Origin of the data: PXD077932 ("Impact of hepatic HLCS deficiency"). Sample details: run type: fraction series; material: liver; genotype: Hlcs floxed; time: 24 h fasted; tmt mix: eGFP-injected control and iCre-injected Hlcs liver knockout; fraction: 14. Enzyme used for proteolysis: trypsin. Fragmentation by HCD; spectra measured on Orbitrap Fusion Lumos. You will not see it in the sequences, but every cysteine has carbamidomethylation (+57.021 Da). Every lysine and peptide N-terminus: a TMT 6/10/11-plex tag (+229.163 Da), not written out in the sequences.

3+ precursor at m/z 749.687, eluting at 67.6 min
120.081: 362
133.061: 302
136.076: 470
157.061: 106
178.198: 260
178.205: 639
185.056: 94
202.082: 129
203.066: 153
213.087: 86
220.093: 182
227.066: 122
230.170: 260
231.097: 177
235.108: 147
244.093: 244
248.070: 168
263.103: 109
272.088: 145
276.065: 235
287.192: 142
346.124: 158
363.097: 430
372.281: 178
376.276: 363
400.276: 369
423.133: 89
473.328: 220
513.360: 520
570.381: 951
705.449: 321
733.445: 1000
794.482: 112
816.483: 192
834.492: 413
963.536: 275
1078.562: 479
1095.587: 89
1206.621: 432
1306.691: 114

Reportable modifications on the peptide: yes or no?
No, there is none to report.

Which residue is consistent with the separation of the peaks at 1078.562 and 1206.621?
Difference 128.059, in line with glutamine (Q) (residue mass 128.059).

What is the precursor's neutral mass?
2246.039 Da; that is (m/z − 1.00728) times 3.

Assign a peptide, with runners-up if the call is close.
GILGYTEDQVVSCDFNSN [confident]

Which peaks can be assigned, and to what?
120.081  F immonium
133.061  y_1
136.076  Y immonium
202.082  y_2-H2O
203.066  y_2-NH3
213.087  internal-TE-H2O
220.093  y_2
230.170  intact tag
231.097  internal-TE
235.108  internal-DF-CO
244.093  internal-DQ
248.070  internal-SC
263.103  internal-DF
276.065  internal-CD
287.192  b_1
346.124  internal-TED
363.097  internal-SCD
372.281  a_2
400.276  b_2
423.133  internal-CDF
513.360  b_3
570.381  b_4
705.449  a_5
733.445  b_5
816.483  b_6-H2O
834.492  b_6
963.536  b_7
1078.562  b_8
1206.621  b_9

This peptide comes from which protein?
Glyceraldehyde-3-phosphate dehydrogenase (Gapdh, P16858), residues 270 to 287 (shared; other genes: 4).

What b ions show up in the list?
b1, b2, b3, b4, b5, b6, b7, b8 and b9.

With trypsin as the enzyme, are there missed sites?
Count: 0.

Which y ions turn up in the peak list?
y1 and y2.